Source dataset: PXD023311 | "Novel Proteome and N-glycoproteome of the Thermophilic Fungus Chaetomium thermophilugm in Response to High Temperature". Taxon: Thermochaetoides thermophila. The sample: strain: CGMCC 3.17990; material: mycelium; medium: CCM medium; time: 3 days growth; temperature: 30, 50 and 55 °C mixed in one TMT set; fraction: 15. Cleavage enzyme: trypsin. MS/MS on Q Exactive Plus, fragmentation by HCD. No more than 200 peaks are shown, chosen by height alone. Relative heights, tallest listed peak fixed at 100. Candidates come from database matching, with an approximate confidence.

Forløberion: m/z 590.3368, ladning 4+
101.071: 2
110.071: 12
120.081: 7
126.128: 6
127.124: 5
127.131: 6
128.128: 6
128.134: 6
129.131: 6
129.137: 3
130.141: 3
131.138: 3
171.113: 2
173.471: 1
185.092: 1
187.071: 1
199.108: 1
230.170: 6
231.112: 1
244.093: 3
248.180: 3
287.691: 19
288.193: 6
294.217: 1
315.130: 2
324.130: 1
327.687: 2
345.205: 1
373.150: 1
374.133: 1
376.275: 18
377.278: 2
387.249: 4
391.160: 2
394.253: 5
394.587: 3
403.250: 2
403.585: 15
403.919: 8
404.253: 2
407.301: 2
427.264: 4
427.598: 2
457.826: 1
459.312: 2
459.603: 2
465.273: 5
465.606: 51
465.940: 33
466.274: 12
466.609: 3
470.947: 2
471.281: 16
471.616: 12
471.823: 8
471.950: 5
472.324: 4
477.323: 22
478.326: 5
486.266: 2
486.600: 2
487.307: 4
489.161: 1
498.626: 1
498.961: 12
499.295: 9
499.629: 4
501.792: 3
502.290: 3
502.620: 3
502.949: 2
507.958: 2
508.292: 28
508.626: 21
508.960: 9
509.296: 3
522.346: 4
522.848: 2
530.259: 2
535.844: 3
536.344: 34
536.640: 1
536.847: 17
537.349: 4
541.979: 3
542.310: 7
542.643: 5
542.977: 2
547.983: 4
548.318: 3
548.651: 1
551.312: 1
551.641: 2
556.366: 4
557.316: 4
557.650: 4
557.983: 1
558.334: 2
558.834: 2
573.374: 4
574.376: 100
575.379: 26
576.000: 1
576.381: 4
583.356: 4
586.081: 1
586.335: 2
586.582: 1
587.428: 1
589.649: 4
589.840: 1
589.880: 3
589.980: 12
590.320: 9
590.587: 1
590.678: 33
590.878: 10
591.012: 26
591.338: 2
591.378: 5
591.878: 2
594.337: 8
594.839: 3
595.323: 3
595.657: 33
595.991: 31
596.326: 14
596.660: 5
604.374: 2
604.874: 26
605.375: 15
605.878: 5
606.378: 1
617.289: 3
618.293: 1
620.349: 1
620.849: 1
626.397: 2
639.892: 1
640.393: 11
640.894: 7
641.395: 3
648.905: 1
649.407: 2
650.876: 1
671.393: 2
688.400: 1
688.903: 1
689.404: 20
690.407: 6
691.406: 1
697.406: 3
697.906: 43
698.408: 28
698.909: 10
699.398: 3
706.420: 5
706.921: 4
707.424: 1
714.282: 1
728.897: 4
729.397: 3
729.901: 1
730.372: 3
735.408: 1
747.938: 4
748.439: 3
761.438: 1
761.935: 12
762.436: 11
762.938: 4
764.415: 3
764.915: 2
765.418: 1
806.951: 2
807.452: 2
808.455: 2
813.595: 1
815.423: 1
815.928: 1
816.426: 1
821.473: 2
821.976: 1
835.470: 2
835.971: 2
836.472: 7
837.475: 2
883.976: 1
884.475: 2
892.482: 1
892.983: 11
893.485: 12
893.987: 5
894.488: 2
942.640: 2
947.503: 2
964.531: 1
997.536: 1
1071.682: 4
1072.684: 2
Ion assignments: 376.275 y1, 477.323 y2, 574.376 y3, 287.691 y3++, 689.404 y4, 345.205 y4++, 836.472 y5, 964.531 y6, 587.428 b1, 294.217 b1++, 813.595 b3, 407.301 b3++, 942.640 b4, 471.823 b4++, 1071.682 b5, 536.344 b5++, 604.874 b6++, 403.585 b6+++, 640.393 b7++, 427.264 b7+++, 697.906 b8++, 465.606 b8+++, 761.935 b9++, 508.292 b9+++, 835.470 b10++, 557.316 b10+++, 892.983 b11++, 595.657 b11+++, 459.312 y2-H2O, 556.366 y3-H2O, 671.393 y4-H2O, 947.503 y6-NH3, 688.903 b8-H2O++, 883.976 b11-H2O++, 884.475 b11-NH3++, 586.081 prec-NH3++++, 171.113 int PT-CO, 187.071 int AD, 199.108 int PT, 244.093 int DQ, 315.130 int ADQ, 324.130 int HAD, 391.160 int DQF, 101.071 imm Q, 110.071 imm H, 120.081 imm F, 230.170 tag ion, 126.128 reporter ion, 127.124 reporter ion, 127.131 reporter ion, 128.128 reporter ion, 128.134 reporter ion, 129.131 reporter ion, 129.137 reporter ion, 130.141 reporter ion, 131.138 reporter ion, 288.193 y3++ isotope, 377.278 y1 isotope, 403.919 b6+++ isotope, 404.253 b6+++ 2nd isotope, 427.598 b7+++ isotope, 465.940 b8+++ isotope, 466.274 b8+++ 2nd isotope, 466.609 b8+++ 3rd isotope, 472.324 b4++ isotope, 478.326 y2 isotope, 508.626 b9+++ isotope, 508.960 b9+++ 2nd isotope, 509.296 b9+++ 3rd isotope, 536.847 b5++ isotope, 537.349 b5++ 2nd isotope, 557.650 b10+++ isotope, 557.983 b10+++ 2nd isotope, 575.379 y3 isotope, 576.381 y3 2nd isotope, 586.335 prec-NH3++++ isotope, 586.582 prec-NH3++++ 2nd isotope, 595.991 b11+++ isotope, 596.326 b11+++ 2nd isotope, 596.660 b11+++ 3rd isotope, 605.375 b6++ isotope, 605.878 b6++ 2nd isotope, 606.378 b6++ 3rd isotope, 640.894 b7++ isotope, 641.395 b7++ 2nd isotope, 690.407 y4 isotope, 691.406 y4 2nd isotope, 698.408 b8++ isotope, 698.909 b8++ 2nd isotope, 762.436 b9++ isotope, 762.938 b9++ 2nd isotope, 835.971 b10++ isotope, 837.475 y5 isotope, 893.485 b11++ isotope, 893.987 b11++ 2nd isotope, 894.488 b11++ 3rd isotope, 1072.684 b5 isotope
Possible sequences:
  [+229.1629]-K[+229.1629]LLEEHADQFDPTK[+229.1629] (almost certain)
Molecular formula: C98[13C]12H175N22[15N]3O31 | Monoisotopic mass: 2357.3199 Da | Mass error: -0.8 ppm | Bonds covered: 12 of 13 | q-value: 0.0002 | Taxon: Chaetomium thermophilum | Observed mass: 2357.318 Da | Order not fixed by the main ion series: none